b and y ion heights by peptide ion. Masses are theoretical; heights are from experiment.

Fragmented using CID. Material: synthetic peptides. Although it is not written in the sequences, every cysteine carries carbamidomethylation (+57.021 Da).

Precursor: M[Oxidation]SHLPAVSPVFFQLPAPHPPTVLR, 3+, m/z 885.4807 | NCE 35
<pre>
peak 372.134 / 2 "b3"
peak 458.772 / 1 "y8 2+"
peak 485.218 / 6 "b4"
peak 518.268 / 1 "b10 2+"
peak 542.817 / 4 "y10 2+"
peak 591.802 / 2 "b11 2+"
peak 599.359 / 1 "y11 2+"
peak 665.337 / 2 "b12 2+"
peak 682.425 / 9 "y6"
peak 729.366 / 2 "b13 2+"
peak 736.922 / 2 "y13 2+"
peak 752.376 / 3 "b7"
peak 785.908 / 4 "b14 2+"
peak 819.484 / 2 "y7"
peak 839.408 / 2 "b8"
peak 869.953 / 2 "b16 2+"
peak 908.517 / 3 "y16 2+"
peak 916.536 / 4 "y8"
peak 952.033 / 5 "y17 2+"
peak 987.573 / 6 "y9"
peak 1001.567 / 2 "y18 2+"
peak 1035.529 / 2 "b10"
peak 1084.626 / 20 "y10"
peak 1085.612 / 100 "y20 2+"
peak 1142.154 / 5 "y21 2+"
peak 1182.598 / 2 "b11"
peak 1197.710 / 3 "y11"
peak 1210.684 / 2 "y22 2+"
peak 1570.809 / 3 "b14"
</pre>

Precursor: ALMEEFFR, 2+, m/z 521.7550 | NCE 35
<pre>
peak 175.119 / 5 "y1"
peak 185.128 / 17 "b2"
peak 316.169 / 11 "b3"
peak 322.187 / 14 "y2"
peak 429.694 / 100 "y6 2+"
peak 445.212 / 11 "b4"
peak 469.256 / 22 "y3"
peak 486.236 / 9 "y7 2+"
peak 574.254 / 10 "b5"
peak 598.298 / 25 "y4"
peak 721.323 / 8 "b6"
peak 727.341 / 48 "y5"
peak 858.381 / 90 "y6"
peak 868.391 / 11 "b7"
</pre>

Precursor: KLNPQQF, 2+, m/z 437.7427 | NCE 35
<pre>
peak 166.086 / 21 "y1"
peak 242.186 / 18 "b2"
peak 291.174 / 2 "b5 2+"
peak 294.145 / 16 "y2"
peak 355.203 / 16 "b6 2+"
peak 356.229 / 95 "b3"
peak 422.203 / 3 "y3"
peak 453.282 / 1 "b4"
peak 519.256 / 100 "y4"
peak 581.341 / 26 "b5"
peak 633.299 / 29 "y5"
peak 709.399 / 54 "b6"
</pre>

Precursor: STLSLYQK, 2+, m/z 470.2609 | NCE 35
<pre>
peak 147.113 / 4 "y1"
peak 189.087 / 28 "b2"
peak 275.171 / 4 "y2"
peak 302.171 / 4 "b3"
peak 376.221 / 26 "y6 2+"
peak 389.203 / 6 "b4"
peak 426.745 / 6 "y7 2+"
peak 438.235 / 23 "y3"
peak 502.287 / 6 "b5"
peak 551.319 / 15 "y4"
peak 638.351 / 70 "y5"
peak 665.350 / 4 "b6"
peak 751.435 / 100 "y6"
peak 793.409 / 9 "b7"
</pre>

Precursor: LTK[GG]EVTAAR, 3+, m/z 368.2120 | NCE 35
<pre>
peak 159.100 / 3 "y3 2+"
peak 175.119 / 2 "y1"
peak 209.624 / 38 "y4 2+"
peak 215.139 / 12 "b2"
peak 246.156 / 30 "y2"
peak 259.158 / 12 "y5 2+"
peak 293.663 / 9 "b4 2+"
peak 317.193 / 70 "y3"
peak 343.198 / 92 "b5 2+"
peak 393.721 / 38 "b6 2+"
peak 418.241 / 100 "y4"
peak 429.240 / 11 "b7 2+"
peak 444.749 / 34 "y7 2+"
peak 457.277 / 2 "b3"
peak 464.759 / 2 "b8 2+"
peak 495.272 / 24 "y8 2+"
peak 517.309 / 7 "y5"
peak 586.320 / 12 "b4"
peak 685.388 / 17 "b5"
peak 786.436 / 2 "b6"
</pre>

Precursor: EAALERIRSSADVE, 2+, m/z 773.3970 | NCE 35
<pre>
peak 470.272 / 1 "b8 2+"
peak 516.775 / 6 "y9 2+"
peak 592.823 / 2 "b11 2+"
peak 650.336 / 100 "b12 2+"
peak 670.352 / 1 "b6"
peak 673.357 / 1 "y12 2+"
peak 699.870 / 6 "b13 2+"
peak 708.876 / 10 "y13 2+"
peak 876.442 / 2 "y8"
</pre>

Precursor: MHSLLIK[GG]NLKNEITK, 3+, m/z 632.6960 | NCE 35
<pre>
peak 248.160 / 3 "y2"
peak 269.107 / 31 "b2"
peak 356.139 / 4 "b3"
peak 361.245 / 3 "y3"
peak 469.223 / 2 "b4"
peak 480.280 / 3 "y8 2+"
peak 490.287 / 1 "y4"
peak 526.289 / 2 "b8 2+"
peak 582.307 / 5 "b5"
peak 582.832 / 25 "b9 2+"
peak 601.349 / 7 "y9 2+"
peak 604.330 / 14 "y5"
peak 657.891 / 11 "y10 2+"
peak 695.391 / 7 "b6"
peak 703.900 / 6 "b11 2+"
peak 714.433 / 14 "y11 2+"
peak 732.425 / 6 "y6"
peak 768.422 / 2 "b12 2+"
peak 770.975 / 62 "y12 2+"
peak 814.491 / 100 "y13 2+"
peak 824.964 / 11 "b13 2+"
peak 845.509 / 3 "y7"
peak 875.488 / 5 "b14 2+"
peak 883.020 / 17 "y14 2+"
peak 937.529 / 1 "b7"
peak 959.552 / 4 "y8"
</pre>